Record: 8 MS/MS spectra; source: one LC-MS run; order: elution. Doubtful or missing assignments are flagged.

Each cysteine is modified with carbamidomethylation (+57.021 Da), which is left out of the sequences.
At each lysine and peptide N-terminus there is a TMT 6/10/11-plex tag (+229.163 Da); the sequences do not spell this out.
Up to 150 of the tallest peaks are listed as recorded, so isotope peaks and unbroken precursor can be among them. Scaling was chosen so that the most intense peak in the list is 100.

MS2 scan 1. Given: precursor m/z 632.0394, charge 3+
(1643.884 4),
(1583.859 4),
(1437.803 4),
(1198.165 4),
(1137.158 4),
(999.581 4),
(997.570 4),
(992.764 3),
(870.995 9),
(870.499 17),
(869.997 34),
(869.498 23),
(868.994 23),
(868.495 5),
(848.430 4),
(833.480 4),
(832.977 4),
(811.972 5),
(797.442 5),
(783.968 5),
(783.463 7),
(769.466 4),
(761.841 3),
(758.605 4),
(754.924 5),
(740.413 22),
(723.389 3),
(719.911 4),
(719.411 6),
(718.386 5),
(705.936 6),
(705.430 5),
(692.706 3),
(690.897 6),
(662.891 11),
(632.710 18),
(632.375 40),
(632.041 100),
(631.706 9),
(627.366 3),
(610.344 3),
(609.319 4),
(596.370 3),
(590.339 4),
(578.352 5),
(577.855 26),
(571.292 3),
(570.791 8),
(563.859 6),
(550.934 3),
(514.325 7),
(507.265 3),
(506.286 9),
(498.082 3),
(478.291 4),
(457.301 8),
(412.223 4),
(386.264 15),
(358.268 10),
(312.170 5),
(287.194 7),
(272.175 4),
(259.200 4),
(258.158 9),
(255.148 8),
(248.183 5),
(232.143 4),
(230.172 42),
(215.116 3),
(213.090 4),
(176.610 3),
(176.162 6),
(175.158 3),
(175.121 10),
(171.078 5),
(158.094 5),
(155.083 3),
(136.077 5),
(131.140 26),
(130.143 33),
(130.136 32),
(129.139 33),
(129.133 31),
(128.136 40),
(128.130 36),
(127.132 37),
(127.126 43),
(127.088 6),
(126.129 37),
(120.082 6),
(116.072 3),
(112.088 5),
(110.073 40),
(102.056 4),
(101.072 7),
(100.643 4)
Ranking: {"GVAGPEGKP[Oxidation]GLQGPR": 0.90}
Bond coverage: 12 of 14
Fragment matches: Q immonium at 101.072, E immonium at 102.056, R-NH3 immonium at 112.088, reporter at 126.129, reporter at 127.126, reporter at 127.132, reporter at 128.130, reporter at 128.136, reporter at 129.133, reporter at 129.139, reporter at 130.136, reporter at 130.143, reporter at 131.140, y1-NH3 at 158.094, y1 at 175.121, cleaved tag at 230.172, y2-NH3 at 255.148, a1 at 259.200, y2 at 272.175, b1 at 287.194, y3-NH3 at 312.170, a2 at 358.268, b2 at 386.264, internal P[Oxidation]GLQ at 412.223, b3 at 457.301, b4 at 514.325, b8++ at 577.855, b8++ iso1 at 578.352, y6-NH3 at 610.344, y6 at 627.366, prec+++ at 632.041, prec+++ iso1 at 632.375, prec+++ iso2 at 632.710, b10++ at 662.891, y11++ at 690.897, y12++ at 719.411, y12++ iso1 at 719.911, y7-NH3 at 723.389, b6 at 740.413, y13++ at 754.924, b12++ at 783.463, b12++ iso1 at 783.968, b7 at 797.442, b13++ at 811.972, y12 at 1437.803

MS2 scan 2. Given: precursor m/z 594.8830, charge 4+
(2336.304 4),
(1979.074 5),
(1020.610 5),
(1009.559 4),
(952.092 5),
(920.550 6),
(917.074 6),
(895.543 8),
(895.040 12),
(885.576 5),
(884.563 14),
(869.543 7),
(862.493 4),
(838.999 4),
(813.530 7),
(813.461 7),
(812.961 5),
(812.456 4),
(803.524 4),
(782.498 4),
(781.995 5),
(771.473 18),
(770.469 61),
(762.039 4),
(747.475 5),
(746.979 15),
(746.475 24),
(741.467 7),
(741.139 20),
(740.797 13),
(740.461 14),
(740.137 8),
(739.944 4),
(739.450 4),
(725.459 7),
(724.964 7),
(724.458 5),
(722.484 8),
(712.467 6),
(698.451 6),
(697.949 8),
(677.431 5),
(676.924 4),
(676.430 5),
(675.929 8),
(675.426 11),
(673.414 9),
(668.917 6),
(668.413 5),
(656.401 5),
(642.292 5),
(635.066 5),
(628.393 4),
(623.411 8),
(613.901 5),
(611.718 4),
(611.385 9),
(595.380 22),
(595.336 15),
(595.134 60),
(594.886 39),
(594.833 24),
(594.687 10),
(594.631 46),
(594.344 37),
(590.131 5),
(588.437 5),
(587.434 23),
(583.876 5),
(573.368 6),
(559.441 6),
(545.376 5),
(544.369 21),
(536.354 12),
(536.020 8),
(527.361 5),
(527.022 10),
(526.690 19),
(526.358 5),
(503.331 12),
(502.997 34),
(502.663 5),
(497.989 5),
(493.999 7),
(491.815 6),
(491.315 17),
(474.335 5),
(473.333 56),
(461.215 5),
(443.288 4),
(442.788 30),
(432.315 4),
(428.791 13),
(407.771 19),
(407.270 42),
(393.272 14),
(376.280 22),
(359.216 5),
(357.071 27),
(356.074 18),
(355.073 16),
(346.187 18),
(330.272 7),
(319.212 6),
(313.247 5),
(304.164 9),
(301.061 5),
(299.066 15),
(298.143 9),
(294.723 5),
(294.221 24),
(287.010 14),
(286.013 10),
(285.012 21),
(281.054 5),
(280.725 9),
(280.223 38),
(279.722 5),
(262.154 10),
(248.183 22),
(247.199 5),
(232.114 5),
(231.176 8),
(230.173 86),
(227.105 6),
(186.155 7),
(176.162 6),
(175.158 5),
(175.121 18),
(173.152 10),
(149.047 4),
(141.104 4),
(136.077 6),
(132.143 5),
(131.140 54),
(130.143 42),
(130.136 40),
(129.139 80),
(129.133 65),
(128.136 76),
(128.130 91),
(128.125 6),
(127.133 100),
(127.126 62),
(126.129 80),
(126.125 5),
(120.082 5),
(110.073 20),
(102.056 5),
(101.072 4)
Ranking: {"KPEAPPAKVPEAPK with an M+1 precursor": 0.99}
Bond coverage: 11 of 13
Fragment matches: E immonium at 102.056, reporter at 126.125, reporter at 126.129, reporter at 127.126, reporter at 127.133, reporter at 128.125, reporter at 128.130, reporter at 128.136, reporter at 129.133, reporter at 129.139, reporter at 130.136, reporter at 130.143, reporter at 131.140, reporter iso1 at 132.143, cleaved tag at 230.173, cleaved tag iso1 at 231.176, b1++ at 294.221, b1++ iso1 at 294.723, internal PEA at 298.143, y1 at 376.280, b3++ at 407.270, b3++ iso1 at 407.771, b4++ at 442.788, b4++ iso1 at 443.288, y2 at 473.333, y2 iso1 at 474.335, b5++ at 491.315, b5++ iso1 at 491.815, y10+++ at 497.989, b8+++ at 502.997, b8+++ iso1 at 503.331, y3-H2O at 526.358, y3-H2O iso1 at 527.361, b9+++ at 536.020, b9+++ iso1 at 536.354, y3 at 544.369, y3 iso1 at 545.376, a1 at 559.441, b1 at 587.434, b1 iso1 at 588.437, prec-H2O++++ at 590.131, prec++++ at 594.631, prec++++ iso1 at 594.886, prec++++ iso2 at 595.134, prec++++ iso3 at 595.380, b11+++ at 611.385, b11+++ iso1 at 611.718, y7++ at 613.901, internal PPAK at 623.411, b12+++ at 635.066, y4 at 673.414, y9++ at 697.949, y9++ iso1 at 698.451, internal PPAKV at 722.484, y10++ at 746.475, y10++ iso1 at 746.979, y10++ iso2 at 747.475, y5 at 770.469, y5 iso1 at 771.473, y11++ at 781.995, y11++ iso1 at 782.498, b9++ at 803.524, b3 at 813.530, y6 at 869.543, b4 at 884.563, y13++ at 895.040, y13++ iso1 at 895.543, b12++ at 952.092

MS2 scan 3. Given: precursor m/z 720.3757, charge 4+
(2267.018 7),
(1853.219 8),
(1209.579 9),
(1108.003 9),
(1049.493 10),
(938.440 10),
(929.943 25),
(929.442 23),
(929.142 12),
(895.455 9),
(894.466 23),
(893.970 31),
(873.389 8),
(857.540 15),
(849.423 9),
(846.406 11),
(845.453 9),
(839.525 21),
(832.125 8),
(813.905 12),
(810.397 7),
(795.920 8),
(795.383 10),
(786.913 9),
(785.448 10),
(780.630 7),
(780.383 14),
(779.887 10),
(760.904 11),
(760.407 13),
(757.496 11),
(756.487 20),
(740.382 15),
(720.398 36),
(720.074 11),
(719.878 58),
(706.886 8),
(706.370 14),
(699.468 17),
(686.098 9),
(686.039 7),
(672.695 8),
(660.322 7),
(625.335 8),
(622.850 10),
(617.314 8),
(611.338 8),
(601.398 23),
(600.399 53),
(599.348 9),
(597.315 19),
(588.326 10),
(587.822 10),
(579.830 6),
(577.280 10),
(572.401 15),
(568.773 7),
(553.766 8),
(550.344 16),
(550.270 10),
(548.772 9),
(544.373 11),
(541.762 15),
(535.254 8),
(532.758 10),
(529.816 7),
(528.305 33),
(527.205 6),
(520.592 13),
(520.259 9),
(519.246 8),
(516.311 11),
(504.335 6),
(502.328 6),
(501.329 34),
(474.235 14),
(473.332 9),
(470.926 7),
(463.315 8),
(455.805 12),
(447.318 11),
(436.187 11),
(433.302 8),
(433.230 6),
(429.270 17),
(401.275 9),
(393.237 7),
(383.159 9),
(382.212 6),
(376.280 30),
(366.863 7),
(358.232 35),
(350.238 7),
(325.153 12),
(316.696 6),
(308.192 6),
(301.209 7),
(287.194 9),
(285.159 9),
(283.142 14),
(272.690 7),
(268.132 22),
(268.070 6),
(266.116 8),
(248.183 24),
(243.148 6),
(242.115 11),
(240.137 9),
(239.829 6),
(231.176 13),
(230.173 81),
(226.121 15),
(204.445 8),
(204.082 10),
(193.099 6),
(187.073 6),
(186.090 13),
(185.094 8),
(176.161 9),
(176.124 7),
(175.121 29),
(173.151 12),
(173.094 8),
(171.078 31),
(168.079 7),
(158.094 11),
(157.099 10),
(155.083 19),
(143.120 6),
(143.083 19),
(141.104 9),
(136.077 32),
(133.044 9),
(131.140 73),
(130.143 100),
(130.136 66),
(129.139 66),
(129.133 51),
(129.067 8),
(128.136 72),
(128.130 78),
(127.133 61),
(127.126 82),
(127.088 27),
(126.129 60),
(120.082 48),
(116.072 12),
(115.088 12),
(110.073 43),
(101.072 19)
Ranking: {"LGTVVGTVCATDKDEPDTM[Oxidation]HTR with an M+1 precursor": 0.80, "LGTVVGTVCATDKDEP[Oxidation]DTMHTR with an M+1 precursor": 0.10}
Same sequence; the site is what is uncertain.
Fragment matches (top candidate): H immonium at 110.073, reporter at 126.129, reporter at 127.126, reporter at 127.133, reporter at 128.130, reporter at 128.136, reporter at 129.133, reporter at 129.139, reporter at 130.136, reporter at 130.143, reporter at 131.140, C(cam) immonium at 133.044, y1-NH3 at 158.094, y1 at 175.121, y1 iso1 at 176.124, cleaved tag at 230.173, cleaved tag iso1 at 231.176, a3 at 473.332, b3 at 501.329, a4 at 572.401, y5-CH4SO at 597.315, b4 at 600.399, b4 iso1 at 601.398, b5 at 699.468, b6 at 756.487, b6 iso1 at 757.496, y11++ at 795.383, b7-H2O at 839.525, b7 at 857.540, y8-CH4SO at 938.440

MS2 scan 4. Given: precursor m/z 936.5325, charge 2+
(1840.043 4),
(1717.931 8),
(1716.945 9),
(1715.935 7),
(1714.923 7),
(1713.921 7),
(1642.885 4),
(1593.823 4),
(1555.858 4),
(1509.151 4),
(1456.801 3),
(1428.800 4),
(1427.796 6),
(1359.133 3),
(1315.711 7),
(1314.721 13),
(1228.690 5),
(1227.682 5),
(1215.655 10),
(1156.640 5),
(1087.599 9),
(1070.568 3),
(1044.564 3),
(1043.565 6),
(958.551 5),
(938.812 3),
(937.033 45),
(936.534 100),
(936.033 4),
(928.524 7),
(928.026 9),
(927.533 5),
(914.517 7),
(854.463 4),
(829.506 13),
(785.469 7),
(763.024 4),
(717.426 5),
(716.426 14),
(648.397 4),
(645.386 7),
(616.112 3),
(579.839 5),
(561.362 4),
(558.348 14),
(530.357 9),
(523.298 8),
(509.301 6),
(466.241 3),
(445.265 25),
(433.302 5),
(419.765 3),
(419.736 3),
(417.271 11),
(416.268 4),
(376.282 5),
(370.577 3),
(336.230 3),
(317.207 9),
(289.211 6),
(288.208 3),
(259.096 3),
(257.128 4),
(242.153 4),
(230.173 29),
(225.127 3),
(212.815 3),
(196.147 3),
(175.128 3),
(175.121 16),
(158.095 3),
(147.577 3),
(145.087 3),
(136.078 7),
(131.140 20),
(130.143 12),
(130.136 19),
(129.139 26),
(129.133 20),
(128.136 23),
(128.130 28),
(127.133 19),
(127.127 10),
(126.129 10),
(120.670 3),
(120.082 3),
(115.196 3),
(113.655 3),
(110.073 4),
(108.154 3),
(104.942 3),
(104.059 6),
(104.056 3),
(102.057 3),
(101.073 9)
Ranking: {"SQISALEEQLQQIR": 0.99}
Bond coverage: 12 of 13; Peptide ends: one end was not made by the enzyme
Fragment matches: Q immonium at 101.073, E immonium at 102.057, reporter at 126.129, reporter at 127.127, reporter at 127.133, reporter at 128.130, reporter at 128.136, reporter at 129.133, reporter at 129.139, reporter at 130.136, reporter at 130.143, reporter at 131.140, y1-NH3 at 158.095, y1 at 175.121, cleaved tag at 230.173, internal QI at 242.153, internal QQ at 257.128, internal EE at 259.096, y2 at 288.208, a1 at 289.211, b1 at 317.207, y3 at 416.268, a2 at 417.271, b2 at 445.265, a3 at 530.357, b3 at 558.348, b4 at 645.386, b5 at 716.426, b5 iso1 at 717.426, y6 at 785.469, b6 at 829.506, y7 at 914.517, prec-H2O++ at 927.533, prec-NH3++ at 928.026, prec-NH3++ iso1 at 928.524, prec++ at 936.534, prec++ iso1 at 937.033, b7 at 958.551, y8 at 1043.565, y8 iso1 at 1044.564, b8-NH3 at 1070.568, b8 at 1087.599, y9 at 1156.640, b9 at 1215.655, y10 at 1227.682, y10 iso1 at 1228.690, y11 at 1314.721, y12 at 1427.796, a11 at 1428.800, b11 at 1456.801, y13 at 1555.858

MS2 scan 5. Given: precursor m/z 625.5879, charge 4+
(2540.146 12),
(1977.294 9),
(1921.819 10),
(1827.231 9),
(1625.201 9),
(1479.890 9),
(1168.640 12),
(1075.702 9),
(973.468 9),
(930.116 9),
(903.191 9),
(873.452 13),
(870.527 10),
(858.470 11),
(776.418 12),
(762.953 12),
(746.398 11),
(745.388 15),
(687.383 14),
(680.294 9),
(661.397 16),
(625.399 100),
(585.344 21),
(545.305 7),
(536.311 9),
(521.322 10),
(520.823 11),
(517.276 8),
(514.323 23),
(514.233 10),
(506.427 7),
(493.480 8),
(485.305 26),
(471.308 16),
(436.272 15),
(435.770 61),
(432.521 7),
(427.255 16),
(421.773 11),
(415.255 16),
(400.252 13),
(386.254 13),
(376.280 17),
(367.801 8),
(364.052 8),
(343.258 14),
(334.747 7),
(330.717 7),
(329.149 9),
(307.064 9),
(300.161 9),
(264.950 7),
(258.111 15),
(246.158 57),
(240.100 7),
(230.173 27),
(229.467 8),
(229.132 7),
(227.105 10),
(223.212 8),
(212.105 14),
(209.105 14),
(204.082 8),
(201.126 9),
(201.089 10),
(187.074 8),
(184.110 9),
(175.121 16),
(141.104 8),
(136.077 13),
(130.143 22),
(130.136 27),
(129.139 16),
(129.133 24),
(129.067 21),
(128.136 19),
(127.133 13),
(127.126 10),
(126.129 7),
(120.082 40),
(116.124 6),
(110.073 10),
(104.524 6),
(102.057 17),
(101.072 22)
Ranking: {"GQVFDQ[Deamidated]SGAPLPNVIVEVQDR with an M+1 precursor": 0.65, "GQVFDQSGAPLPNVIVEVQDR with an M+2 precursor": 0.10, "GQVFDQSGAPLPN[Deamidated]VIVEVQDR with an M+1 precursor": 0.10}
Deamidation and a 13C precursor both add about 1 Da.
Fragment matches (top candidate): Q immonium at 101.072, E immonium at 102.057, F immonium at 120.082, reporter at 126.129, reporter at 127.126, reporter at 127.133, reporter at 128.136, reporter at 129.133, reporter at 129.139, reporter at 130.136, reporter at 130.143, y1 at 175.121, cleaved tag at 230.173, b2 at 415.255, b3 at 514.323, y4 at 517.276, b4 at 661.397, y6 at 745.388, y6 iso1 at 746.398, b5 at 776.418, y7 at 858.470, y10 at 1168.640

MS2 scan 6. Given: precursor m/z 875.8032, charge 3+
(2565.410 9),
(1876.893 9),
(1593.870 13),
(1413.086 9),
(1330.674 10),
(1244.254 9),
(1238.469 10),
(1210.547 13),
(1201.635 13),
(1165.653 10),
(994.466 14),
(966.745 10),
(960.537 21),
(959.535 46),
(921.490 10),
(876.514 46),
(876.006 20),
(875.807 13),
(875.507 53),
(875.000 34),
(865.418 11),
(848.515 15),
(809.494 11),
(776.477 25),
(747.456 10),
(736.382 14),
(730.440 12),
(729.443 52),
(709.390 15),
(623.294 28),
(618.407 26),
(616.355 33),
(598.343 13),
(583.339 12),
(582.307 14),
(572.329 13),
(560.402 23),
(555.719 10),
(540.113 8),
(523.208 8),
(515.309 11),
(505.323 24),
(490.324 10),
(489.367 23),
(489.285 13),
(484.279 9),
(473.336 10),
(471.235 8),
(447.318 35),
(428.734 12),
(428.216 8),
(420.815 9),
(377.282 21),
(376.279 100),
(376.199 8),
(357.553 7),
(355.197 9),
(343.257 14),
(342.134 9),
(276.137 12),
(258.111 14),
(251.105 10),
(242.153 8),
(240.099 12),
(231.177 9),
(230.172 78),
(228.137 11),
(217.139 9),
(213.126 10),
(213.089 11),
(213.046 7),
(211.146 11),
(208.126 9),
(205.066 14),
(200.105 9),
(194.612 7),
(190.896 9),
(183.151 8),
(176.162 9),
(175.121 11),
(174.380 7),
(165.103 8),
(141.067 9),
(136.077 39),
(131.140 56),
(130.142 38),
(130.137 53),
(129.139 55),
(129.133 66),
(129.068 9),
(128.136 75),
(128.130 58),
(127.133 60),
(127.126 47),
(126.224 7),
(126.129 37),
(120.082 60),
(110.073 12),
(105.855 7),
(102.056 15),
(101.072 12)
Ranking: {"EGVTIFTM[Oxidation]GIEGANPDELEK with an M+1 precursor": 0.99}
Bond coverage: 10 of 19
Fragment matches: E immonium at 102.056, F immonium at 120.082, reporter at 126.129, reporter at 127.126, reporter at 127.133, reporter at 128.130, reporter at 128.136, reporter at 129.133, reporter at 129.139, reporter at 130.137, reporter at 130.142, reporter at 131.140, cleaved tag at 230.172, cleaved tag iso1 at 231.177, internal EGA-H2O at 240.099, internal EGA at 258.111, internal PDE at 342.134, y1 at 376.279, y1 iso1 at 377.282, y2 at 505.323, b3 at 515.309, b4-H2O at 598.343, b4 at 616.355, y3 at 618.407, b5 at 729.443, b5 iso1 at 730.440, y4 at 747.456, y6 at 959.535, y6 iso1 at 960.537, y9 at 1201.635, y10 at 1330.674

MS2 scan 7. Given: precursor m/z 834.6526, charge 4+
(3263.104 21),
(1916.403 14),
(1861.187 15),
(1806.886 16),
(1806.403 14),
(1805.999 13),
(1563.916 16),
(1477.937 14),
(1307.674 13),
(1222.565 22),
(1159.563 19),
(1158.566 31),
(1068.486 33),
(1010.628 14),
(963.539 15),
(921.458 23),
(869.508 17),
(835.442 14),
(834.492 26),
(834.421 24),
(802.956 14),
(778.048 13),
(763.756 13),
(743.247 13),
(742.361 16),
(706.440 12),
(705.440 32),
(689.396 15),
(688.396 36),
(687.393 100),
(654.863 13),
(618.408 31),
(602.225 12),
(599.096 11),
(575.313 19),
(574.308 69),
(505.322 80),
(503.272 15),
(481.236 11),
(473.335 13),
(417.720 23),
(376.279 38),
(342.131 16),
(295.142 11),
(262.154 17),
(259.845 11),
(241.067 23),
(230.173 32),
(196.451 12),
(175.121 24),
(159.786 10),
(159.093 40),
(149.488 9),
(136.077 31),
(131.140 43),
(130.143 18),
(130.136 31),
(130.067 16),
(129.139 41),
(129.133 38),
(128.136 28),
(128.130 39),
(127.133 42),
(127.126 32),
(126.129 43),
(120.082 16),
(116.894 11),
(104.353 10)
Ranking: {"ADSAIM[Oxidation]SWDIPEDDGGGEITCYSIEK with an M+2 precursor": 0.90}
Bond coverage: 9 of 25
Fragment matches: reporter at 126.129, reporter at 127.126, reporter at 127.133, reporter at 128.130, reporter at 128.136, reporter at 129.133, reporter at 129.139, reporter at 130.136, reporter at 130.143, reporter at 131.140, Y immonium at 136.077, W immonium at 159.093, cleaved tag at 230.173, internal PED at 342.131, y1 at 376.279, b3 at 503.272, y2 at 505.322, b4 at 574.308, b4 iso1 at 575.313, y3 at 618.408, b5 at 687.393, b5 iso1 at 688.396, b5 iso2 at 689.396, y4 at 705.440, y4 iso1 at 706.440, b7 at 921.458, b9-CH4SO at 1158.566, b9-CH4SO iso1 at 1159.563, b9 at 1222.565

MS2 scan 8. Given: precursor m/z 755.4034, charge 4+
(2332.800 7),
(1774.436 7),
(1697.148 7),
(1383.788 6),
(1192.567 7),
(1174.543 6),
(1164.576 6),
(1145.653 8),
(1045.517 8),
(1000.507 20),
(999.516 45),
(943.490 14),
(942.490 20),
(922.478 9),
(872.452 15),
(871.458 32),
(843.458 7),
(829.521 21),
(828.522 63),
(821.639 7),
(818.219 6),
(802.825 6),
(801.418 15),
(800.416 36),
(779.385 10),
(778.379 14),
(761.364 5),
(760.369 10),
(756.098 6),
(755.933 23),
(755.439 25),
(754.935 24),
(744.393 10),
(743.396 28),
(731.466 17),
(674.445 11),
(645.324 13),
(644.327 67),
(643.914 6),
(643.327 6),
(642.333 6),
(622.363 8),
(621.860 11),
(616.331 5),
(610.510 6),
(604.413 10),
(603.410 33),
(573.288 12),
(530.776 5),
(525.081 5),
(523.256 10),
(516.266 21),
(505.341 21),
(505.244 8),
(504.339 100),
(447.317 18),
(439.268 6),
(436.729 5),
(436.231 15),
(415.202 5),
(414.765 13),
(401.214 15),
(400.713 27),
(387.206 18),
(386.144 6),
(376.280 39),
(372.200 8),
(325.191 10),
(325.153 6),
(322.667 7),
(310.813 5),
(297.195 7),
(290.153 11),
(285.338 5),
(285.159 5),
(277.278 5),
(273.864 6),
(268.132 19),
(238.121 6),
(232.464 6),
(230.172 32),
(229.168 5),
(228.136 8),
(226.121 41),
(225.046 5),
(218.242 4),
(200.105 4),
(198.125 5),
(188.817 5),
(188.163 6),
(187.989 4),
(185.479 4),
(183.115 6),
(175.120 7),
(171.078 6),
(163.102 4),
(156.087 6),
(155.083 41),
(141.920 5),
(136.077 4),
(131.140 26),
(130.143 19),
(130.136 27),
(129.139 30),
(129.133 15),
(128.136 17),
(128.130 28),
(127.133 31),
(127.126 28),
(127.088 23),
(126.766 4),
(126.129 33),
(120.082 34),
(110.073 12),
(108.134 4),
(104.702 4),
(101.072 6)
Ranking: {"GNDGAVGAAGPP[Oxidation]GPTGPTGPP[Oxidation]GFPGAVGAK": 0.60}
Fragment matches: F immonium at 120.082, reporter at 126.129, internal GP-CO at 127.088, reporter at 127.126, reporter at 127.133, reporter at 128.130, reporter at 128.136, reporter at 129.133, reporter at 129.139, reporter at 130.136, reporter at 130.143, reporter at 131.140, internal GP at 155.083, internal GP iso1 at 156.087, internal P[Oxidation]G at 171.078, internal GAA at 200.105, internal AGP at 226.121, internal GAV at 228.136, cleaved tag at 230.172, internal GPP[Oxidation] at 268.132, internal GAVG at 285.159, internal GPP[Oxidation]G at 325.153, internal PGAV at 325.191, y1 at 376.280, y7++ at 414.765, internal PP[Oxidation]GF at 415.202, y2 at 447.317, y3 at 504.339, y3 iso1 at 505.341, b3 at 516.266, internal PP[Oxidation]GPTG at 523.256, b4 at 573.288, y4 at 603.410, y4 iso1 at 604.413, a5 at 616.331, y11++ at 621.860, y11++ iso1 at 622.363, b5 at 644.327, y5 at 674.445, y6 at 731.466, b6 at 743.396, b6 iso1 at 744.393, b7 at 800.416, b7 iso1 at 801.418, y7 at 828.522, y7 iso1 at 829.521, a8 at 843.458, b8 at 871.458, b9 at 942.490, b9 iso1 at 943.490, b10 at 999.516, y10 at 1145.653

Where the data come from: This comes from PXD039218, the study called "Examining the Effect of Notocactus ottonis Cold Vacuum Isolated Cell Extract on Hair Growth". Topical application of a cactus (Notocactus ottonis) cell extract, minoxidil (positive control) or vehicle was tested for hair growth in mice. Back skin was sampled at 1, 2 and 3 weeks for TMT-based proteomics. Recorded for this sample: organism: Mus musculus; material: skin; treatment: vehicle (propylene glycol, ethanol, water); time: 1 week; fraction: 4. Proteins were subjected to digestion with trypsin. The fragmentation method was HCD, and the measurements were made on Q Exactive.